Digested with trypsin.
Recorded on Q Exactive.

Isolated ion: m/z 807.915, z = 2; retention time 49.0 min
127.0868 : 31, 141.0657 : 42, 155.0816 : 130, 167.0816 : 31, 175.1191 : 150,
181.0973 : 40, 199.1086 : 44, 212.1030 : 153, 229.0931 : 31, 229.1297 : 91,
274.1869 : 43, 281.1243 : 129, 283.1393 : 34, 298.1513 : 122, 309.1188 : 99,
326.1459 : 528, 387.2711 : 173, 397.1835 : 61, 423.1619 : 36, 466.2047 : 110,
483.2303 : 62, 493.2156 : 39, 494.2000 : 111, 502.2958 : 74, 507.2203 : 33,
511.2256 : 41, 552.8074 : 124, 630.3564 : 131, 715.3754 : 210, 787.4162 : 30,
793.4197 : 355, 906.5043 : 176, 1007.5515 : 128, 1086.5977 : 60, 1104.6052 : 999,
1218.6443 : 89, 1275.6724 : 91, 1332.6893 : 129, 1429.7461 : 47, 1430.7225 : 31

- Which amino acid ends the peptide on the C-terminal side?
  R, that is, arginine.

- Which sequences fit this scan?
  GGAPGGNPTLYQDLVR
Estimated confidence: almost certain

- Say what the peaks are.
  175.1191: y1, 274.1869: y2, 387.2711: y3, 502.2958: y4, 630.3564: y5, 793.4197: y6, 906.5043: y7, 1007.5515: y8, 1104.6052: y9, 552.8074: y9++, 1218.6443: y10, 1275.6724: y11, 1332.6893: y12, 1429.7461: y13, 715.3754: y13++, 283.1393: b4, 397.1835: b6, 511.2256: b7, 1086.5977: y9-H2O, 493.2156: b7-H2O, 494.2000: b7-NH3, 483.2303: a7, 127.0868: int. PG-CO, 155.0816: int. PG, 181.0973: int. PT-H2O, 199.1086: int. PT, 212.1030: int. NP, 229.0931: int. GGN, 326.1459: int. PGGN

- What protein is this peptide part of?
  Probable beta-glucosidase A (bglA, Q4WJJ3, Aspergillus fumigatus), residues 762 to 777.